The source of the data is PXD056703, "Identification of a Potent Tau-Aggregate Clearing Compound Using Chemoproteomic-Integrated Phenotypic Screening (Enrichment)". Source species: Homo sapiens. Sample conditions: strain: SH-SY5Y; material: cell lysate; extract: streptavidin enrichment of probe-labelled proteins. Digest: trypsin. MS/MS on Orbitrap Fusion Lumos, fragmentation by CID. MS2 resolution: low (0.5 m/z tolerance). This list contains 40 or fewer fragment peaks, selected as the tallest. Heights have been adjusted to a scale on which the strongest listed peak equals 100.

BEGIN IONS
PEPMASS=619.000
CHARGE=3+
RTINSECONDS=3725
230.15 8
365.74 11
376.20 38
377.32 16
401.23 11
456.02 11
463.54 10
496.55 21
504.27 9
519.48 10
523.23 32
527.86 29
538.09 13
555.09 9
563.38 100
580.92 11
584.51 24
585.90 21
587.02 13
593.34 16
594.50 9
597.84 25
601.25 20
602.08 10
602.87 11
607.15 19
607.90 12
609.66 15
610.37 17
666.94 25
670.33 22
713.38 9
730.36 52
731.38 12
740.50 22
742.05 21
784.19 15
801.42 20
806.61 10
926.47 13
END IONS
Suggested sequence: NEEK(tmt)PVQMM(ox)FK(tmt)
Confidence: 95%
Molecular formula: C76[13C]8H137N17[15N]2O23S2 | Calculated mass: 1853.9785 Da | Cleavages seen: 8 of 10 | Protein match: Serpin B6 (SERPINB6, P35237) | Location: 192-202 | Order not shown by the fragments: N1-E2, P5-V6
Fragment ions: b4^2 (365.74) | y1 (376.20) | y4^2 (401.23) | y2 (523.23) | b7^2 (527.86) | y7^2 (563.38) | b8^2 (593.34) | b9^2 (666.94) | y3 (670.33) | b4 (730.36) | b4 13C (731.38) | b10^2 (740.50) | y8^2 (742.05) | y4 (801.42) | y9^2 (806.61) | b6 (926.47)